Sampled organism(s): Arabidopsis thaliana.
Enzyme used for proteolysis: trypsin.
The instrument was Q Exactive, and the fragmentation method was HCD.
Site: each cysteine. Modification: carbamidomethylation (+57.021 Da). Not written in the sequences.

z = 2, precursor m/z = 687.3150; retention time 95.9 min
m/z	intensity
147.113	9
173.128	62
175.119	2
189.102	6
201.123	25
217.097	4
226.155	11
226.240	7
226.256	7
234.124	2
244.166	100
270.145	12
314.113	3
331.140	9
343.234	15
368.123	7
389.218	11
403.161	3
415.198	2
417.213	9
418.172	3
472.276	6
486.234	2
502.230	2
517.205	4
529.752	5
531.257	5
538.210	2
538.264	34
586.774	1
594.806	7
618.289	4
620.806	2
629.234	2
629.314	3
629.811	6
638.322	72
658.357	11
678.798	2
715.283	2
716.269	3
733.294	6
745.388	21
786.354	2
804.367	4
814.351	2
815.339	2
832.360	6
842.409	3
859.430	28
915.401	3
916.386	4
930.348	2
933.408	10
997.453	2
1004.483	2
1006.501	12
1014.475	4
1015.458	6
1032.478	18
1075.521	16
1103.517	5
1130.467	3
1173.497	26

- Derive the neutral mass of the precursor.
  In daltons, 1372.615, from (m/z − 1.00728) × 2.

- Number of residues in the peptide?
  Number of residues: 11.

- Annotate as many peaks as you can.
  [(147.113, "y1"), (244.166, "y2"), (343.234, "y3"), (472.276, "y4"), (658.357, "y5"), (745.388, "y6"), (859.430, "y7"), (1006.501, "y8"), (1173.497, "y9"), (201.123, "b2"), (368.123, "b3"), (629.234, "b5"), (716.269, "b6"), (226.155, "y2-H2O"), (842.409, "y7-NH3"), (1075.521, "y9-H3PO4"), (538.264, "y9-H3PO4++"), (594.806, "y10-H3PO4++"), (270.145, "b3-H3PO4"), (417.213, "b4-H3PO4"), (531.257, "b5-H3PO4"), (618.289, "b6-H3PO4"), (804.367, "b7-H3PO4"), (933.408, "b8-H3PO4"), (1032.478, "b9-H3PO4"), (173.128, "a2"), (638.322, "prec-H3PO4++"), (678.798, "prec-NH3++"), (403.161, "internal SWE"), (415.198, "internal WEV"), (502.230, "internal SWEV"), (517.205, "internal NSWE")]

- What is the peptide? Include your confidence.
  SLS[Phospho]FNSWEVPK, highly likely, 90%

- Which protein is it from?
  IQ domain-containing protein IQM1 (IQM1, O82645), residues 43 to 53; number of other genes with the same peptide: 1.

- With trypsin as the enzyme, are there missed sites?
  No site was missed.

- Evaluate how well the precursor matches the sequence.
  The calculated m/z comes out at 687.3105, for an error of +6.6 ppm.

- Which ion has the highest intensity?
  At m/z 244.166: y2, corresponding to the last 2 residues (PK), charge 1+.